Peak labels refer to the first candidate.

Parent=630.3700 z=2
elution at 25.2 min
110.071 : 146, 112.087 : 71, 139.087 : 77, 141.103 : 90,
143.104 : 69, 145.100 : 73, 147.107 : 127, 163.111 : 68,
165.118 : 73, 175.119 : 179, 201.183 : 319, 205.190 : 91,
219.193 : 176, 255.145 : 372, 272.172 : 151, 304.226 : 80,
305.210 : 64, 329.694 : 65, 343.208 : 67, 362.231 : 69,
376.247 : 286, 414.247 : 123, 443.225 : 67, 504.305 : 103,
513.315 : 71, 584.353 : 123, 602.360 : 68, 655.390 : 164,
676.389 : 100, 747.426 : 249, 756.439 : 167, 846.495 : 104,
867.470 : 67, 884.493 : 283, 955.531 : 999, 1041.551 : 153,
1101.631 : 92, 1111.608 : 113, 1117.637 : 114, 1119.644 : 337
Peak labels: y2-NH3 = 255.145; b1 = 376.247; y9 = 884.493; b5 = 747.426; y1 = 175.119; y8 = 756.439; y7 = 655.390; y2 = 272.172; y4 = 414.247; y6 = 584.353; b6 = 846.495; b2 = 504.305; b4 = 676.389; y5 = 513.315; imm. R-NH3 = 112.087; y9-NH3 = 867.470; y3 = 343.208; tag ion = 305.210
Likeliest peptide: [iTRAQ8plex]-AQTAAVAAPR
How sure: 99%
Mods: an iTRAQ 8-plex tag on the N-terminus
Formula: C47[13C]7H94N17[15N]O16
Precursor error: -3.6 ppm
Share of listed intensity explained: 44%
Cleavages seen: 9 of 9
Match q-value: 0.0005
From protein: Succinate dehydrogenase [ubiquinone] iron-sulfur subunit, mitochondrial (SDHB, A0A452EG76)
Residues: 29-38
Taxon: Capra hircus
Neutral mass: 1258.725 Da
Termini: one end was not made by the enzyme

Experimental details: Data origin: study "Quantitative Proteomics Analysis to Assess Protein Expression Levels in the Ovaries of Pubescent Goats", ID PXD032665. The sample comes from Capra hircus. Sample details: strain: Anhui white goat; material: ovary; itraq mix: prepubertal and pubertal ovaries. Proteins were subjected to digestion with trypsin. Instrument: Q Exactive HF.